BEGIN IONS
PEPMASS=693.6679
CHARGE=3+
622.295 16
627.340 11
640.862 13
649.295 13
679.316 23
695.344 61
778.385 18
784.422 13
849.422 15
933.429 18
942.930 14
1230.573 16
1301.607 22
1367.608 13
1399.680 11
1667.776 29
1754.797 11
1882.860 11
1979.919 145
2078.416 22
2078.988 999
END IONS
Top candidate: VPQSTK(+72.02)AEMDAAVESC(+57.02)KR [0.25]
Neutral mass: 2077.982 Da
Explained peaks: 679.316 (y5), 778.385 (y6), 784.422 (b7), 849.422 (y7), 933.429 (y16-NH3++), 1230.573 (b11), 1301.607 (b12), 1667.776 (y14), 1754.797 (y15), 1882.860 (y16), 1979.919 (y17), 2078.988 (precursor)

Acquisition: The sample analysed here came from Mus musculus. Sample details: material: kidney. Enzymatic digestion was performed using trypsin. The instrument used was timsTOF Pro. The peak lists were processed by MaxQuant, which moves fragments of known charge to their 1+ m/z.